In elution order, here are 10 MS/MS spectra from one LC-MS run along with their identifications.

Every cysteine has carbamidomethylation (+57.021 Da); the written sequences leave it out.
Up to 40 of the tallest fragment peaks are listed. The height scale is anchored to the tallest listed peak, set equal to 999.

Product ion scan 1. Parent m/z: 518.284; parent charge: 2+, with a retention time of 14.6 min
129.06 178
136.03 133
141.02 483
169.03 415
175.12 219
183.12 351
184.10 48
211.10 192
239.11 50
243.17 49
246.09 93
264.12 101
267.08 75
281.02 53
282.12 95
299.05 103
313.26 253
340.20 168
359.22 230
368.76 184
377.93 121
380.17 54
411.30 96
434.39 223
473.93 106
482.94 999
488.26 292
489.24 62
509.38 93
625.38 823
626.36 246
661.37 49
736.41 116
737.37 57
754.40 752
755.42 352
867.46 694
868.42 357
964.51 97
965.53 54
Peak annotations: [(141.02, "a2"), (169.03, "b2"), (175.12, "y1"), (246.09, "y2"), (264.12, "b3-H2O"), (282.12, "b3"), (313.26, "y5²⁺"), (359.22, "y3"), (368.76, "y6-H2O²⁺"), (377.93, "y6²⁺"), (411.30, "b4"), (434.39, "y7²⁺"), (473.93, "y8-H2O²⁺"), (482.94, "y8²⁺"), (488.26, "y4"), (489.24, "y4 13C"), (509.38, "precursor-H2O²⁺"), (625.38, "y5"), (626.36, "y5 13C"), (736.41, "y6-H2O"), (754.40, "y6"), (755.42, "y6 13C"), (867.46, "y7"), (868.42, "y7 13C"), (964.51, "y8"), (965.53, "y8 13C")]
Suggested sequence: APLEHELAR
How sure: 99%
Intensity explained: 83%
Observed mass: 1034.553 Da

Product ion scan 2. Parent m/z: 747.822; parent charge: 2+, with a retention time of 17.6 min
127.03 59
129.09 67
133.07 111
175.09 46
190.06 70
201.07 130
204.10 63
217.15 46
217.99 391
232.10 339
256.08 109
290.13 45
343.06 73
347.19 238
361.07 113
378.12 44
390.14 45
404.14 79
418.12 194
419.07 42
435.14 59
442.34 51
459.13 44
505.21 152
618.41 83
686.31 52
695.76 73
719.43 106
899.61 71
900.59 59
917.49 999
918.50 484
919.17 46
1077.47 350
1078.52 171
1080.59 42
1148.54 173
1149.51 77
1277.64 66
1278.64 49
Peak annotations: [(175.09, "y1"), (190.06, "a2"), (201.07, "b2-NH3"), (217.99, "b2"), (232.10, "y2"), (347.19, "y3 or b3"), (390.14, "a4"), (404.14, "y4"), (418.12, "b4"), (419.07, "b4 13C"), (505.21, "y5"), (618.41, "y6"), (719.43, "y7"), (899.61, "y9-H2O"), (917.49, "y9"), (918.50, "y9 13C"), (1077.47, "y10"), (1078.52, "y10 13C"), (1148.54, "y11"), (1149.51, "y11 13C"), (1277.64, "y12"), (1278.64, "y12 13C")]
Suggested sequence: GCEACPTTLTGDGR
How sure: 99%
Intensity explained: 79%
Observed mass: 1493.629 Da

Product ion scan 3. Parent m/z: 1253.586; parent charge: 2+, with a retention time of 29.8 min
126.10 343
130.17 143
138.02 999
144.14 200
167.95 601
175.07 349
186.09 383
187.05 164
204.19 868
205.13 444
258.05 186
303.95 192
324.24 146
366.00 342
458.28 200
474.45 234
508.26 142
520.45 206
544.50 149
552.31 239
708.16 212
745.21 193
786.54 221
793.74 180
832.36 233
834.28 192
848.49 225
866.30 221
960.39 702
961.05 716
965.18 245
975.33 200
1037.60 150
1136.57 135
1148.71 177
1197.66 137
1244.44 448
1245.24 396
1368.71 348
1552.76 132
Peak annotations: [(175.07, "y1"), (303.95, "y2"), (458.28, "b4"), (745.21, "y7"), (832.36, "y8"), (960.39, "y9"), (1037.60, "b20²⁺"), (1148.71, "y21²⁺"), (1244.44, "precursor-H2O²⁺"), (1368.71, "y13")]
Suggested sequence: IPCSEPPEIDHGTIQSPGSAEER
How sure: 90%
Intensity explained: 25%
Observed mass: 2505.157 Da

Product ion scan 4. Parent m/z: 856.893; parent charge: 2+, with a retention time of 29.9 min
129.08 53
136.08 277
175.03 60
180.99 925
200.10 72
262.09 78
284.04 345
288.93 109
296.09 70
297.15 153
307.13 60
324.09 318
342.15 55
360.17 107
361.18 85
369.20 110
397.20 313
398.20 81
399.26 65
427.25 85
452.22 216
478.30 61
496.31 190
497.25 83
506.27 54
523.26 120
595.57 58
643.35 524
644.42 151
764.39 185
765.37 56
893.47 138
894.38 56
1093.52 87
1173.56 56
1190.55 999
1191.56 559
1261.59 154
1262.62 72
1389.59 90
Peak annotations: [(175.03, "y1"), (262.09, "y2"), (296.09, "a2"), (307.13, "b2-NH3"), (324.09, "b2"), (452.22, "b3"), (506.27, "b4-NH3"), (523.26, "b4"), (764.39, "y7"), (765.37, "y7 13C"), (893.47, "y8"), (894.38, "y8 13C"), (1093.52, "y10"), (1173.56, "y11-NH3"), (1190.55, "y11"), (1191.56, "y11 13C"), (1261.59, "y12"), (1262.62, "y12 13C"), (1389.59, "y13")]
Suggested sequence: YCQAPSLEGTCAISR
How sure: 99%
Intensity explained: 47%
Observed mass: 1711.771 Da

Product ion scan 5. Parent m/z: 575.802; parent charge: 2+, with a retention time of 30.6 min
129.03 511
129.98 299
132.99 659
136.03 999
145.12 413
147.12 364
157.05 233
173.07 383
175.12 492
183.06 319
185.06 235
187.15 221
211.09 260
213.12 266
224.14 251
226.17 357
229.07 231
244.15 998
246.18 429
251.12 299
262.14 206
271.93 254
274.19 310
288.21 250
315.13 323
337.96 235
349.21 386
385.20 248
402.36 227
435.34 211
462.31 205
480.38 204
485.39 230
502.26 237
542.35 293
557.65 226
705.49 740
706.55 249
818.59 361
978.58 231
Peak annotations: [(129.03, "y1-H2O"), (136.03, "Y immonium"), (145.12, "a2"), (147.12, "y1"), (173.07, "b2"), (226.17, "y2-H2O"), (244.15, "y2"), (271.93, "y5²⁺"), (315.13, "b3-H2O"), (485.39, "y4"), (542.35, "y5"), (705.49, "y6"), (706.55, "y6 13C"), (818.59, "y7"), (978.58, "y8")]
Suggested sequence: ATCLYGQLPK
How sure: 99%
Intensity explained: 48%
Observed mass: 1149.589 Da

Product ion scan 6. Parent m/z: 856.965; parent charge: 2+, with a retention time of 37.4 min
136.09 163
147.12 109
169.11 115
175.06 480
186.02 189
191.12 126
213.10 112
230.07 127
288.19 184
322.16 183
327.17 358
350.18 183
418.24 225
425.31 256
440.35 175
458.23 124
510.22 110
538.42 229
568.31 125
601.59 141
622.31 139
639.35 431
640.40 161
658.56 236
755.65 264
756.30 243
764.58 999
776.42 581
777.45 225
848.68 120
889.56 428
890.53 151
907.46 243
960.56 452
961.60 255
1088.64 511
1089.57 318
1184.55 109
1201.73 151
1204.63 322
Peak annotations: [(169.11, "b2-NH3"), (175.06, "y1"), (186.02, "b2"), (288.19, "y2"), (425.31, "y3"), (538.42, "y4"), (601.59, "y10²⁺"), (622.31, "y5-NH3"), (639.35, "y5"), (640.40, "y5 13C"), (658.56, "y11²⁺"), (755.65, "y13-H2O²⁺"), (764.58, "y13²⁺"), (776.42, "y6"), (777.45, "y6 13C"), (889.56, "y7"), (890.53, "y7 13C"), (960.56, "y8"), (961.60, "y8 13C"), (1088.64, "y9"), (1089.57, "y9 13C"), (1201.73, "y10")]
Suggested sequence: ANPDNLQALHTLHLR
How sure: 99%
Intensity explained: 69%
Observed mass: 1711.915 Da

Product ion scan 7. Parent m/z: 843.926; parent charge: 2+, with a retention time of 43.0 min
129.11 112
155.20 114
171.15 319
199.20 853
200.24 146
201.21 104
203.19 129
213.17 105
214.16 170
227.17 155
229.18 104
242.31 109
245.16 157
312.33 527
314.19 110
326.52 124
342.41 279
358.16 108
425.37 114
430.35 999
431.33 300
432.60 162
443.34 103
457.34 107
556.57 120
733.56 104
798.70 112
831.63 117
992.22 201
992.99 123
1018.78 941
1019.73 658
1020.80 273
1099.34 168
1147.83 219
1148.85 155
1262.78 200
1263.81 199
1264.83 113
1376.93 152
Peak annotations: [(171.15, "a2"), (199.20, "b2"), (245.16, "y2-NH3"), (312.33, "b3"), (425.37, "b4"), (430.35, "y4"), (431.33, "y4 13C"), (733.56, "y7"), (1018.78, "y10"), (1019.73, "y10 13C"), (1147.83, "y11"), (1148.85, "y11 13C"), (1262.78, "y12"), (1263.81, "y12 13C")]
Suggested sequence: VVILDEPTSGMDPASR
How sure: 90%
Intensity explained: 61%
Observed mass: 1685.837 Da

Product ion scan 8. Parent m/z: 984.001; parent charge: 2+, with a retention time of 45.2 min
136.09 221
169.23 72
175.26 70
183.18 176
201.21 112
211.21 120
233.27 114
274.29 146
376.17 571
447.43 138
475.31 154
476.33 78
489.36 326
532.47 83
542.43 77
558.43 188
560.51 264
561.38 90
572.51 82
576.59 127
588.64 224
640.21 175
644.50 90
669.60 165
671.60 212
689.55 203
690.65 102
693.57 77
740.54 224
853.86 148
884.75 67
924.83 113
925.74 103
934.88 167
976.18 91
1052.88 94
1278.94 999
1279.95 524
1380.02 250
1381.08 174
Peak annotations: [(136.09, "Y immonium"), (175.26, "y1"), (211.21, "b2"), (274.29, "y2"), (489.36, "b4"), (532.47, "y4"), (560.51, "a5"), (588.64, "b5"), (640.21, "y11²⁺"), (669.60, "y5"), (671.60, "b6-H2O"), (689.55, "b6"), (690.65, "b6 13C"), (740.54, "y6"), (853.86, "y7"), (924.83, "y8"), (1052.88, "y9"), (1278.94, "y11"), (1279.95, "y11 13C"), (1380.02, "y12"), (1381.08, "y12 13C")]
Suggested sequence: LPYDVTPEQALAHEEVR
How sure: 99%
Intensity explained: 65%
Observed mass: 1965.987 Da

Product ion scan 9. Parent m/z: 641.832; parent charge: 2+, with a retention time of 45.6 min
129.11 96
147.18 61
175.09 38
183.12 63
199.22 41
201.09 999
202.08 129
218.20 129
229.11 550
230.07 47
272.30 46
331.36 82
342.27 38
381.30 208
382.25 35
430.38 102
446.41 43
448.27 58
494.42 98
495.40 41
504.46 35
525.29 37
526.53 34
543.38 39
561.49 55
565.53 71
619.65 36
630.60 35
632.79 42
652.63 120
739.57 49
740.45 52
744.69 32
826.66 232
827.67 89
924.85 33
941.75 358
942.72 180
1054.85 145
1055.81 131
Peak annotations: [(129.11, "y1-H2O"), (147.18, "y1"), (201.09, "a2"), (218.20, "y2"), (229.11, "b2"), (342.27, "b3"), (381.30, "y3"), (382.25, "y3 13C"), (494.42, "y4"), (495.40, "y4 13C"), (565.53, "y5"), (652.63, "y6"), (739.57, "y7"), (826.66, "y8"), (827.67, "y8 13C"), (941.75, "y9"), (942.72, "y9 13C"), (1054.85, "y10")]
Suggested sequence: DLLDSSSALYAK
How sure: 99%
Intensity explained: 74%
Observed mass: 1281.649 Da

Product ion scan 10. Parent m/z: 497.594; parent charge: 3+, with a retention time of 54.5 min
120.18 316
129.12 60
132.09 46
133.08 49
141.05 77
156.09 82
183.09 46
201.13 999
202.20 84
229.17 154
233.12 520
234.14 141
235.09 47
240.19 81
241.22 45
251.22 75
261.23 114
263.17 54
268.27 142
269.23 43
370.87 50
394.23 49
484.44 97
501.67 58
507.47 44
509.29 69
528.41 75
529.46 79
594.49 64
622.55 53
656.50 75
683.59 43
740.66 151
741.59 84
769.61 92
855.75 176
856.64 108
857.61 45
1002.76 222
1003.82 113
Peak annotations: [(120.18, "F immonium"), (201.13, "a2"), (229.17, "b2"), (370.87, "y7²⁺"), (484.44, "y4"), (594.49, "y5-H2O"), (683.59, "y6"), (740.66, "y7"), (741.59, "y7 13C"), (855.75, "y8"), (856.64, "y8 13C"), (1002.76, "y9"), (1003.82, "y9 13C")]
Suggested sequence: DIFIFDGAQHISK
How sure: 99%
Intensity explained: 52%
Observed mass: 1489.760 Da

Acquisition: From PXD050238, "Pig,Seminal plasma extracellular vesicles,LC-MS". Sample source (organism): Sus scrofa domesticus. Proteomics of seminal plasma extracellular vesicles from boars with extremely high or low sperm motility, to find protein biomarkers related to sperm motility. Twelve boars were studied, six per motility group. Experimental condition: strain: Yorkshire; material: seminal plasma extracellular vesicles; extract: ultracentrifugation-isolated vesicles, urea lysis, FASP trypsin digest. For digestion, trypsin was used. Acquisition: HCD on Orbitrap Fusion. The fragment scans are low resolution (about ±0.5 m/z).